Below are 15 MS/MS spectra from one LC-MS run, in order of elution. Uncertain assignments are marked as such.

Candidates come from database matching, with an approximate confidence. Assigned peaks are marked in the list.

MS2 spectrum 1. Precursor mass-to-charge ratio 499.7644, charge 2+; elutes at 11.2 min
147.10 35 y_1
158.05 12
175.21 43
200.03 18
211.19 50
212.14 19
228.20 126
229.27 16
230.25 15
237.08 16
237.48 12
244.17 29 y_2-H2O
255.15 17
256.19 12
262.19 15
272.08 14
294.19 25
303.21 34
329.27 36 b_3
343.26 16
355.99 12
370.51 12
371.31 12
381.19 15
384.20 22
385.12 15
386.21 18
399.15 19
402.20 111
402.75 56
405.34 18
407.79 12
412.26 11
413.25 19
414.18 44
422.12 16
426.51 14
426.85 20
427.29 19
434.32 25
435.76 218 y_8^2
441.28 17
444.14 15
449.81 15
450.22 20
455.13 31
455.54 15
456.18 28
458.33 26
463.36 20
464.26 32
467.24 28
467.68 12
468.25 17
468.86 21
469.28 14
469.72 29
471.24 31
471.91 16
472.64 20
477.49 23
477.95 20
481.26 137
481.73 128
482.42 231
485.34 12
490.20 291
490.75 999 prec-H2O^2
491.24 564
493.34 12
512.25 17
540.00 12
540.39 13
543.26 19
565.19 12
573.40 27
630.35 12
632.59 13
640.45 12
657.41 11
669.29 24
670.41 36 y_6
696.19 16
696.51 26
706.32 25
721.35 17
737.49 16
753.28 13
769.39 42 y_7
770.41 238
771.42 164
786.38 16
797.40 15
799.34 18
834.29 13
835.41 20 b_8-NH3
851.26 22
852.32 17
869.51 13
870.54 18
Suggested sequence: QTVSALHDK
Chance of being right: 75%
Next best: n/a

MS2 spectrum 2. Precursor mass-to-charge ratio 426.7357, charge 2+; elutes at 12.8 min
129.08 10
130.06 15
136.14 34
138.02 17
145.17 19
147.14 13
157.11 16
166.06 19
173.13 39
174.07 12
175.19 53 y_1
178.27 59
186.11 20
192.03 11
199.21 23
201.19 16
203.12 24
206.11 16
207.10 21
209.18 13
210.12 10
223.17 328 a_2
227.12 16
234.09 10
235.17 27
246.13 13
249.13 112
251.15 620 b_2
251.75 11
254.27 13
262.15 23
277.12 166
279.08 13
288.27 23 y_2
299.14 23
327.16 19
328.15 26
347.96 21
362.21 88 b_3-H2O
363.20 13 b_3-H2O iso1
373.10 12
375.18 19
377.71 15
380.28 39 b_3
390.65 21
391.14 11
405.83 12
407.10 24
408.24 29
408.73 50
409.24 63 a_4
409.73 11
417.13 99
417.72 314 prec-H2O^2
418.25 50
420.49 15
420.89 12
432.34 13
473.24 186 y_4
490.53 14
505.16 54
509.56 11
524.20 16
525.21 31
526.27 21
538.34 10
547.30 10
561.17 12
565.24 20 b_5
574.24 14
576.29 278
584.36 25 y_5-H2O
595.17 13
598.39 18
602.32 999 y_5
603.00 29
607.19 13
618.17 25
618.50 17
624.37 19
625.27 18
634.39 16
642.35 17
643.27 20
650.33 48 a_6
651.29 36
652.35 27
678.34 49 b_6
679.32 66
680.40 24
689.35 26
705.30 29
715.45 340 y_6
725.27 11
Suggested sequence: HLEGQLR
Chance of being right: 75%
Next best: n/a

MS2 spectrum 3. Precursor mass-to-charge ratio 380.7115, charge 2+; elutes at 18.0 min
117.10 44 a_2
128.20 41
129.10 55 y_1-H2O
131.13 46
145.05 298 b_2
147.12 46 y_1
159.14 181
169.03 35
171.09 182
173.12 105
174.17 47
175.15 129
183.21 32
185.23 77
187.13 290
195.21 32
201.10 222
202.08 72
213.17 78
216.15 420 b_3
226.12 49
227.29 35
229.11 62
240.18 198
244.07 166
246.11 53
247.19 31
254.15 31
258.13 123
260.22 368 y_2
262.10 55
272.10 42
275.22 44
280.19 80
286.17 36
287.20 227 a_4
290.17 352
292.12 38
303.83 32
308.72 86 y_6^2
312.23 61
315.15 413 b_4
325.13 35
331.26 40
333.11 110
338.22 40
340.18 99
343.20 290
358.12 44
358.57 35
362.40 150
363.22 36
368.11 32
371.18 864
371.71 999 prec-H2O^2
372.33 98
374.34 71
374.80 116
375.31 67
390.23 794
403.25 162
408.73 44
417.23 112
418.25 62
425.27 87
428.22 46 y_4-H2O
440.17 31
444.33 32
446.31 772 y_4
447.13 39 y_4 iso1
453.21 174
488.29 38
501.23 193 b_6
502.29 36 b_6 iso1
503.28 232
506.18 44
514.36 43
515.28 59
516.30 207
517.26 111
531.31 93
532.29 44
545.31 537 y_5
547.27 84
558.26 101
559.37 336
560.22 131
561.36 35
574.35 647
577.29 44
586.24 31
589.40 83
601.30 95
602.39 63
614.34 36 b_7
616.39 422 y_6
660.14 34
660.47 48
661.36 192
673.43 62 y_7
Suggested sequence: SGAVADIK
Chance of being right: 98%
Next best: n/a
Modified residues: none | Chemical formula: C32H57N9O12 | Matched intensity: 35% | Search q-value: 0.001

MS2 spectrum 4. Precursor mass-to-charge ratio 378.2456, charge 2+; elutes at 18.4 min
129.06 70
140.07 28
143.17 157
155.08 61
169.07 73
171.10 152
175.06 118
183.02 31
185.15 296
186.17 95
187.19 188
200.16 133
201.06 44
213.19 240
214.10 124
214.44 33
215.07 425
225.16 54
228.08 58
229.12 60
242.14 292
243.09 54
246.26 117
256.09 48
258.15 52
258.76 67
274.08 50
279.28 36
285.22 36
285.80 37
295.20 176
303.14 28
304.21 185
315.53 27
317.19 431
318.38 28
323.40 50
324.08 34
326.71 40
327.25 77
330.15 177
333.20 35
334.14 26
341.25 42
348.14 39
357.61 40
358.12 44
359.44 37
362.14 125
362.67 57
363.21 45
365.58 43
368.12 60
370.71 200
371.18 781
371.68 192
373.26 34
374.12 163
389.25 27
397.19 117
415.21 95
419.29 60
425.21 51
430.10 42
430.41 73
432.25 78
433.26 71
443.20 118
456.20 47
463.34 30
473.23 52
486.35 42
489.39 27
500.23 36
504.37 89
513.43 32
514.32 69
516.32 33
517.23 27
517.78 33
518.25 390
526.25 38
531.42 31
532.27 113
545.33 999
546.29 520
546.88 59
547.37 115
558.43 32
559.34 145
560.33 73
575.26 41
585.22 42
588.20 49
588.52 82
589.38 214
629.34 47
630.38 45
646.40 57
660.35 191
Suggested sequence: none found

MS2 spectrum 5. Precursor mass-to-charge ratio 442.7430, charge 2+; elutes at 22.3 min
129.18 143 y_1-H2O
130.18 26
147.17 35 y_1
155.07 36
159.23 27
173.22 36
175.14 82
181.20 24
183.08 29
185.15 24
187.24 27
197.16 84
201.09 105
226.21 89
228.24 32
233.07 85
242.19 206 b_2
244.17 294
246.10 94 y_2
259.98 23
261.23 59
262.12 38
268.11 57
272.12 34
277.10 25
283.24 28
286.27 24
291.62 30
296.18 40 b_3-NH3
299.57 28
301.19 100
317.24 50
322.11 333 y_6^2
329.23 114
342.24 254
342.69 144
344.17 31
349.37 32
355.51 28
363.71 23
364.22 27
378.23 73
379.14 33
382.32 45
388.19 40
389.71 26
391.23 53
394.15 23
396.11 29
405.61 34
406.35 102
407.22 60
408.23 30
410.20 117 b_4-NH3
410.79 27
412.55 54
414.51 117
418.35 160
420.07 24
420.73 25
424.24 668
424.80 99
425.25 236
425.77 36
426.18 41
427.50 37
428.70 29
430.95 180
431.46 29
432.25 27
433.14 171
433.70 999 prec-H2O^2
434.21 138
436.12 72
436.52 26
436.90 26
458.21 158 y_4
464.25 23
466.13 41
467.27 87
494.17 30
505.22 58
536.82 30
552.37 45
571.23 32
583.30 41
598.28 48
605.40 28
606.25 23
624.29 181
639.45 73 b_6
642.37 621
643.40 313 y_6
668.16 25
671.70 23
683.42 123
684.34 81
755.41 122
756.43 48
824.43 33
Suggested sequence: QLANPDVK
Chance of being right: 60%
Next best: n/a

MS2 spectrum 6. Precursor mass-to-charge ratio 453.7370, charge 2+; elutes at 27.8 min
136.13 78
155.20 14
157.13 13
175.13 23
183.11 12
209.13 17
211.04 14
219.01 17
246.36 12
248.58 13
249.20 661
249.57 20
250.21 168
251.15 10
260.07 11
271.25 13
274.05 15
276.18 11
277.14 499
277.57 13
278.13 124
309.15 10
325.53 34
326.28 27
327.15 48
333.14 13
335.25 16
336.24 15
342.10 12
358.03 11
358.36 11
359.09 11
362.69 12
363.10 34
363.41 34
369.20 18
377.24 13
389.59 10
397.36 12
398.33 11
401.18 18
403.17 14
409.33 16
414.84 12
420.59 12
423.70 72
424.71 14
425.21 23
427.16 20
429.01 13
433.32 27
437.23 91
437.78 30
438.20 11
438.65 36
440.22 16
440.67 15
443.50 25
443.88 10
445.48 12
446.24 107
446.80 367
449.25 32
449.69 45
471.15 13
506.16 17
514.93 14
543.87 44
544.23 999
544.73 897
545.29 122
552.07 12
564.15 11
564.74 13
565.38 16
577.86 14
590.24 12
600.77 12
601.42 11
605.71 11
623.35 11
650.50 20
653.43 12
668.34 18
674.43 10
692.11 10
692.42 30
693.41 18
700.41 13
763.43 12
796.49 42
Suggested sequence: none found

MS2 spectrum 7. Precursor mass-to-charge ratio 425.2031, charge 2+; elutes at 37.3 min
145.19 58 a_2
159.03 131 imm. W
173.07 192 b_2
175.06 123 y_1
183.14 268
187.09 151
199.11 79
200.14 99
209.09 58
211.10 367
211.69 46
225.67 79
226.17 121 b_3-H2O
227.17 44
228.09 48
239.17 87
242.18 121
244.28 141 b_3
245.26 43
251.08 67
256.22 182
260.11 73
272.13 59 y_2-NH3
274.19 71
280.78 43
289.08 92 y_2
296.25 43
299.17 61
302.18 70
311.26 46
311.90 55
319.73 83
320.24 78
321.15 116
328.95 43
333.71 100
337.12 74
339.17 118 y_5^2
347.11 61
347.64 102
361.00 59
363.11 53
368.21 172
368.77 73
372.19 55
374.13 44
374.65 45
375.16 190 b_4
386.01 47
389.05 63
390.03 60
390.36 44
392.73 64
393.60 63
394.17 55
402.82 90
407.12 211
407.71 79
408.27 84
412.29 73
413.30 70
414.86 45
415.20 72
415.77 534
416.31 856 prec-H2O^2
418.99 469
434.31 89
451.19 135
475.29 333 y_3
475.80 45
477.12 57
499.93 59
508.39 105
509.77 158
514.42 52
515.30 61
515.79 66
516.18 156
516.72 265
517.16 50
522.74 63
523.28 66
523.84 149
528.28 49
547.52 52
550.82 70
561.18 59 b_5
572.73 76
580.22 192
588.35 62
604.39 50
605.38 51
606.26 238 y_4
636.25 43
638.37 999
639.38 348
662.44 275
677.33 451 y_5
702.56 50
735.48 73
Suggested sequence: ATAMWNR
Chance of being right: 90%
Next best: n/a
Modified residues: none | Chemical formula: C36H56N12O10S | Matched intensity: 25% | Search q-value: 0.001

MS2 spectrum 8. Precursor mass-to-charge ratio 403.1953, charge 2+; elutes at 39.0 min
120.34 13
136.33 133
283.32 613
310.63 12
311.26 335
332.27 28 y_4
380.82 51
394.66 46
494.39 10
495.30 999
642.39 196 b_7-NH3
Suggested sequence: QM(+15.99)PTGGAK
Chance of being right: 50%
Next best: n/a

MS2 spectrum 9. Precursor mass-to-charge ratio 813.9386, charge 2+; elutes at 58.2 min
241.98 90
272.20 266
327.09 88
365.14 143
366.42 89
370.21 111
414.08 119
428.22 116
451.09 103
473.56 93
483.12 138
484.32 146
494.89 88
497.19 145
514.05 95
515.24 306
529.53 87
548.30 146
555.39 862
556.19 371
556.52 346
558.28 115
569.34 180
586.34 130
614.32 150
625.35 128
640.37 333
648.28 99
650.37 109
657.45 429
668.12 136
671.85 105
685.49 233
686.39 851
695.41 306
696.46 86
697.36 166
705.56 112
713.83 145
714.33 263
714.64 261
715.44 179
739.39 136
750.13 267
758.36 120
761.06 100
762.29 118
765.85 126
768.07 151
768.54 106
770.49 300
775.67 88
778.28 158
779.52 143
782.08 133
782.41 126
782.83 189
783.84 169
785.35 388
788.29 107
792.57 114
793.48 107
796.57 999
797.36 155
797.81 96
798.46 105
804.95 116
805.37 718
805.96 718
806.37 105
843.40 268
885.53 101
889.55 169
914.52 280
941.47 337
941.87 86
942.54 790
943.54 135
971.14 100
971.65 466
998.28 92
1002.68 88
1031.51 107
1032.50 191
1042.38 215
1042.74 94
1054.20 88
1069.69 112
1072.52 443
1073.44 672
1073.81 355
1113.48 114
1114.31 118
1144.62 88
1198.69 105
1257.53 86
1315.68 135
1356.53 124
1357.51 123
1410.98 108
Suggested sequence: no confident match

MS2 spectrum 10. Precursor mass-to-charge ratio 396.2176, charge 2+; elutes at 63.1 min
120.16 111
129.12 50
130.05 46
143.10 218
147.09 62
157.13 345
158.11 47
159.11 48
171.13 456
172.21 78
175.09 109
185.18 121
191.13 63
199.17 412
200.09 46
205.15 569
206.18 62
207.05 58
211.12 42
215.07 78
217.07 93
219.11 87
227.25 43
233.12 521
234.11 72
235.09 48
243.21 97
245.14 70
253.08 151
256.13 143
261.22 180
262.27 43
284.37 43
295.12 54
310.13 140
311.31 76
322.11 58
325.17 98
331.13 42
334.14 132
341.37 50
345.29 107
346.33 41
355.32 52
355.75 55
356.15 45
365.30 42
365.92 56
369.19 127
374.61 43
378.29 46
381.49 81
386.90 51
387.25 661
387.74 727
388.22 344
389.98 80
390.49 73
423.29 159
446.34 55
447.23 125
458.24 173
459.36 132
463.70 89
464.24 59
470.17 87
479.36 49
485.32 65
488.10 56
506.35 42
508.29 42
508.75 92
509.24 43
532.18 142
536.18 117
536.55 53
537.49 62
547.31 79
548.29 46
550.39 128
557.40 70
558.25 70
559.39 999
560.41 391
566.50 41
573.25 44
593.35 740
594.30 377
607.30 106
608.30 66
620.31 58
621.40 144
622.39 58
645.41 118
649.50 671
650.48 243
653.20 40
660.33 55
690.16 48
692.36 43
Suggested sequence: no confident match

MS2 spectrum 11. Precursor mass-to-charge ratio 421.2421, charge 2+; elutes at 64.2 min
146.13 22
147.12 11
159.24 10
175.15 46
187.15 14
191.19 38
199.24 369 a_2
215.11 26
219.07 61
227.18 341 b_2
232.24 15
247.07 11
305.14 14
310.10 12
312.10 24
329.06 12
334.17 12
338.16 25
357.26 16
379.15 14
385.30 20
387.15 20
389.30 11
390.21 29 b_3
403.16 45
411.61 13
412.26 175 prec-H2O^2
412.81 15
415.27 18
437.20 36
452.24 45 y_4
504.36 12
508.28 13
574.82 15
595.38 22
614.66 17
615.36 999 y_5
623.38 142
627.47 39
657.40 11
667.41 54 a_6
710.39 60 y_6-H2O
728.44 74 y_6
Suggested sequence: ILYFTGK
Chance of being right: 80%
Next best: n/a

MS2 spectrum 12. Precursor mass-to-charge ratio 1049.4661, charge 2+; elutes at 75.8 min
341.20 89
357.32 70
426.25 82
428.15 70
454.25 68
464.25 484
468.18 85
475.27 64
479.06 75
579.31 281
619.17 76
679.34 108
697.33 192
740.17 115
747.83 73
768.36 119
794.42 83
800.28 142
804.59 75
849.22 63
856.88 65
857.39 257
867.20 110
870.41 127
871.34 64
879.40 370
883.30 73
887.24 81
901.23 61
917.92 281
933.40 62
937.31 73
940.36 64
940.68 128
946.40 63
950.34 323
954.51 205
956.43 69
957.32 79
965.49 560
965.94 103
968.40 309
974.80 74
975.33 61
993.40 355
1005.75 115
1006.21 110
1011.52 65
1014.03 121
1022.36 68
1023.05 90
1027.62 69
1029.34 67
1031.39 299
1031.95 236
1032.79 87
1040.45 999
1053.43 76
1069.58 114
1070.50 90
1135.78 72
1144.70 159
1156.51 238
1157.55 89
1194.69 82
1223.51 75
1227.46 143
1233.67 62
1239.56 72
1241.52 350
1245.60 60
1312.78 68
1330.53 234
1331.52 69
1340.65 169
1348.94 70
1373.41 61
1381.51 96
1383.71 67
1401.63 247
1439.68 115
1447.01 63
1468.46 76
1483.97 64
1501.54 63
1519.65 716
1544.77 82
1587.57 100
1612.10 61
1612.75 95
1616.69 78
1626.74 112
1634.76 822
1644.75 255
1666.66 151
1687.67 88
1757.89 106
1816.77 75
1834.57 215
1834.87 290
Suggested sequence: no peptide assigned

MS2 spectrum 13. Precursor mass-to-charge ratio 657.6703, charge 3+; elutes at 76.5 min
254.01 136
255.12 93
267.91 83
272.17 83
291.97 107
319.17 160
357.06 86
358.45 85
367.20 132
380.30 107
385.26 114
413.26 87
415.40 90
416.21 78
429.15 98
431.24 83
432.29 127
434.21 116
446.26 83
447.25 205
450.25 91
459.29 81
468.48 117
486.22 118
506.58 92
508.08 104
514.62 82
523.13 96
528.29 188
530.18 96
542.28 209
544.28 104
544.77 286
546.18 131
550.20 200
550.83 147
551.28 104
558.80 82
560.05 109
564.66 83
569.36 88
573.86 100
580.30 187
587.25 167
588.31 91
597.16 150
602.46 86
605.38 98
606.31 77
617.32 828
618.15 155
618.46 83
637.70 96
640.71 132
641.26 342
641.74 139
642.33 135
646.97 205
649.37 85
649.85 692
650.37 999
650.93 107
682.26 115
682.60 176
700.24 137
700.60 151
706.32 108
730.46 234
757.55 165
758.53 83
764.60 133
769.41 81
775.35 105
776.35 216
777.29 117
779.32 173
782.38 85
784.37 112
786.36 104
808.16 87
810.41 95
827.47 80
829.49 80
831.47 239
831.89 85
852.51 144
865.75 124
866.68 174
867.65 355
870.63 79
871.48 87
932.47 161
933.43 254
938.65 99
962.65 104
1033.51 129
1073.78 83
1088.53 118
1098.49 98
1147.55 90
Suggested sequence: unknown

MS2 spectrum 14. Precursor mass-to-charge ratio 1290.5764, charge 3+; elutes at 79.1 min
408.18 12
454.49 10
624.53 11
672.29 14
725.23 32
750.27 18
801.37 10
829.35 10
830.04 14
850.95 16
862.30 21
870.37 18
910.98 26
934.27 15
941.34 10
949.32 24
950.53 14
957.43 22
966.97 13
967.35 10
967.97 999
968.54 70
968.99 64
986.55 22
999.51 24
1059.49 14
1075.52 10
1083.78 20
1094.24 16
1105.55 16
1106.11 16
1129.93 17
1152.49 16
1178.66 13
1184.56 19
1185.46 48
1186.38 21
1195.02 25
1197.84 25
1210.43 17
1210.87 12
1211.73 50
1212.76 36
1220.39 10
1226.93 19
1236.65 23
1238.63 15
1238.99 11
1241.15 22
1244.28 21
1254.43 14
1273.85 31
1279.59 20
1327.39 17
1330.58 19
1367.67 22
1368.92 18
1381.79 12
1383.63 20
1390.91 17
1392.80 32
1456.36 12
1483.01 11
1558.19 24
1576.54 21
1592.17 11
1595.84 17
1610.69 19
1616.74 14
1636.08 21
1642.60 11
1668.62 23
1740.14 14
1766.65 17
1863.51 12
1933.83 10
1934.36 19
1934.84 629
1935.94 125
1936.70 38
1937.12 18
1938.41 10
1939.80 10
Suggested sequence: unassigned

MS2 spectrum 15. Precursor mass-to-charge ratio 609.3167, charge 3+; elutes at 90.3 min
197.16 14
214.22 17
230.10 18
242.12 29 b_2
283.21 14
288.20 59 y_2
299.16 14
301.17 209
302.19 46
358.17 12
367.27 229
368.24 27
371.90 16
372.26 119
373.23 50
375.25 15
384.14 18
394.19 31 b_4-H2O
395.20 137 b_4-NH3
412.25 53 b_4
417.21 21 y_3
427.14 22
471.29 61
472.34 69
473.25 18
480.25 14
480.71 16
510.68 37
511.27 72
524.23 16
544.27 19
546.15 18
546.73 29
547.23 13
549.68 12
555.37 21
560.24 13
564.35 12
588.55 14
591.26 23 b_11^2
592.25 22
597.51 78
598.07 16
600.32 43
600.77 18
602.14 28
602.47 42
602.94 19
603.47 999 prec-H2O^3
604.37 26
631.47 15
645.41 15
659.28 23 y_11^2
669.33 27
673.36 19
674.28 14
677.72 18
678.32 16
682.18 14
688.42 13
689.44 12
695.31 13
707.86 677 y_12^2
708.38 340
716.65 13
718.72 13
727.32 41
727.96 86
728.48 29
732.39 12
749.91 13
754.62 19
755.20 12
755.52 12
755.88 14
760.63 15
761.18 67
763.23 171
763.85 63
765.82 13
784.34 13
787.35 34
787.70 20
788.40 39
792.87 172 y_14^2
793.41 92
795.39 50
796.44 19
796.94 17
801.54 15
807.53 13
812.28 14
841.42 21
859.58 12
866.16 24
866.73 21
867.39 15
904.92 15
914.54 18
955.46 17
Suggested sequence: QLGIPTEAYHAVEEIR
Chance of being right: 98%
Next best: n/a
Modified residues: none | Chemical formula: C81H128N22O26 | Matched intensity: 41% | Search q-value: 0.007

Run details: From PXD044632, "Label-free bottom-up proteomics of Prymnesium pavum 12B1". The biological source of the sample is Prymnesium parvum. Bottom-up label-free proteomics of the haptophyte alga Prymnesium parvum strain 12B1, aimed at finding tryptic peptides that confirm expression of the putative giant PKZILLA polyketide synthase proteins. One cell pellet was digested and injected three times as technical replicates. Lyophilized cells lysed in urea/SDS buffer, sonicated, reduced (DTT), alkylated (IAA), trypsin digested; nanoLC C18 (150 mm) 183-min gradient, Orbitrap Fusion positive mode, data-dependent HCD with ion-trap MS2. Experimental condition: strain: 12B1; material: lyophilized cell pellet; extract: tryptic peptides (urea/SDS lysate). Protein digestion was performed with trypsin. How were the spectra acquired? On Orbitrap Fusion, using CID. Fragments were measured at unit resolution, so match them within 0.5 m/z.